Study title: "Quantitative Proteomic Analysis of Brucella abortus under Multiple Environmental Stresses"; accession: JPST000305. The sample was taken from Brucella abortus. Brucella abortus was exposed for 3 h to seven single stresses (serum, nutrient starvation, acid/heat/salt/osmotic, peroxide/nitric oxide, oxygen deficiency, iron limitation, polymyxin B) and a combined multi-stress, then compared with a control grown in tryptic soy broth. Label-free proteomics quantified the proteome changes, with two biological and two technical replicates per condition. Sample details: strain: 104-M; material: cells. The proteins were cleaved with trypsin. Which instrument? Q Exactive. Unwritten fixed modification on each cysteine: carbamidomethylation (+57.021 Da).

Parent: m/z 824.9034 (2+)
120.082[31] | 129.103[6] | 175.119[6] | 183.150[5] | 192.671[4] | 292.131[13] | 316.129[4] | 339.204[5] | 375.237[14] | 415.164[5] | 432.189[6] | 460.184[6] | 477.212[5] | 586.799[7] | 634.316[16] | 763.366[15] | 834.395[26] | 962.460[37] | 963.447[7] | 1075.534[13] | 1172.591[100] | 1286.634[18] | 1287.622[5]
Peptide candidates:
1) SGFANPIQAESGDSLR | very high, 99%
Elemental formula: C69H109N21O26
Monoisotopic mass: 1647.7853 Da
Error: +4.2 ppm
Cleavages seen: 10 of 15
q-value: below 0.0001
Protein match: Type I restriction enzyme endonuclease subunit (hsdR, Q578W6)
Observed mass: 1647.792 Da
Stretches of unproven order: S1-F3, S11-D13, S14-L15
Peak assignments: {"120.082": "immonium F", "175.119": "y(1)+", "292.131": "b(3)+", "339.204": "internal PIQ", "375.237": "y(3)+", "460.184": "b(5)-NH3+", "477.212": "b(5)+", "586.799": "y(11)++", "634.316": "y(6)+", "763.366": "y(7)+", "834.395": "y(8)+", "962.460": "y(9)+", "1075.534": "y(10)+", "1172.591": "y(11)+", "1286.634": "y(12)+"}